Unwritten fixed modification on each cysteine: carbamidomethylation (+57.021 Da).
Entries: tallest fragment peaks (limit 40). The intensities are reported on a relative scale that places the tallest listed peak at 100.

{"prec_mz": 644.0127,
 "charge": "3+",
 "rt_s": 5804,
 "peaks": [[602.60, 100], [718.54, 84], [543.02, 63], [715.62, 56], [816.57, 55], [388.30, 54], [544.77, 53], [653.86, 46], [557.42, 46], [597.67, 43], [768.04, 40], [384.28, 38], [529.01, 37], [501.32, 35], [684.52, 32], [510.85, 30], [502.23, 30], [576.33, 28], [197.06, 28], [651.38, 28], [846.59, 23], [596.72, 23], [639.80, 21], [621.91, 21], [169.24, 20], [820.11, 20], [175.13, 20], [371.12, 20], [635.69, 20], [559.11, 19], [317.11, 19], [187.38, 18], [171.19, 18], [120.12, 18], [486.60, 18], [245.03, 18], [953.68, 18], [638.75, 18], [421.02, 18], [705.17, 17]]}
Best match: GRVPM(ox)LPWMMLTLAAAR (0.95)
Elemental formula: C86H144N24O20S3 | Error: +0.6 ppm | Matched intensity: 38% | Cleavages seen: 9 of 16 | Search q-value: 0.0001 | Organism: Methylorubrum extorquens | Neutral mass: 1929.016 Da | Order taken from the database: G1-M5, L6-P7, M10-L11
Fragment annotation:
  602.60 y6+
  543.02 b9++
  715.62 y7+ or b12++
  388.30 y4+
  557.42 b5+
  384.28 b7++
  501.32 y5+
  846.59 y8+
  621.91 y11-H2O++
  175.13 y1+
  317.11 y3+
  953.68 b8+

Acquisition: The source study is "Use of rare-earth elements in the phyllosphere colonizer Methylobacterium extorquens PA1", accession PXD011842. The sample derives from Methylorubrum extorquens PA1. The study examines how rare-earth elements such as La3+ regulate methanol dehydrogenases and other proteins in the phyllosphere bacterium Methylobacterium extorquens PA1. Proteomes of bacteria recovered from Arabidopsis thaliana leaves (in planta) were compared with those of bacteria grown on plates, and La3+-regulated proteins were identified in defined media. Conditions of this sample: strain: PA1; material: bacterial cells. Proteolysis was carried out with trypsin. Instrument: Orbitrap Fusion; fragmentation: HCD. Fragments were measured at unit resolution, so match them within 0.5 m/z.